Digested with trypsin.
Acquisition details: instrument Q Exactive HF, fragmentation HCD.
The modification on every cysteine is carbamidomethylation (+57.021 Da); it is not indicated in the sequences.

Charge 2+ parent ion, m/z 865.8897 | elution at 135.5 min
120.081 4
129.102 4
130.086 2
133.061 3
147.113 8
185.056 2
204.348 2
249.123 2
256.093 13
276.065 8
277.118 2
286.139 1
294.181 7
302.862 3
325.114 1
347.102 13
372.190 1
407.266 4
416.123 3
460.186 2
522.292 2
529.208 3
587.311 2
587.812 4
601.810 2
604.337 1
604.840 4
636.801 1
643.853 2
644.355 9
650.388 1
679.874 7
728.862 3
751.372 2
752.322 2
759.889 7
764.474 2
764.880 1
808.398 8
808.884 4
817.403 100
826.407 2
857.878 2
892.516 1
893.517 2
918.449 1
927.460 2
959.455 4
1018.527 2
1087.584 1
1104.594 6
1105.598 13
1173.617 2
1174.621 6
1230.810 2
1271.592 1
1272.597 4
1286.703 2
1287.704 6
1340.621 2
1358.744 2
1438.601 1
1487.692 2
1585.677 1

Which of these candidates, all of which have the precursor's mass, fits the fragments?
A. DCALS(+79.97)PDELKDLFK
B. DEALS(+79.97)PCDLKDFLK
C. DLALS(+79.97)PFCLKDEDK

Chosen: A (DCALS(+79.97)PDELKDLFK). b and y ions that find a matching peak: 11 for A, 4 for B and 2 for C.

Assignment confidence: 99%
Assigned peaks: 147.113 y1 | 294.181 y2 | 407.266 y3 | 522.292 y4 | 650.388 y5 | 892.516 y7 | 1104.594 y9 | 1271.592 y10 | 276.065 b2 | 347.102 b3 | 460.186 b4 | 129.102 y1-H2O | 130.086 y1-NH3 | 1173.617 y10-H3PO4 | 587.311 y10-H3PO4(2+) | 1286.703 y11-H3PO4 | 643.853 y11-H3PO4(2+) | 529.208 b5-H3PO4 | 120.081 immonium F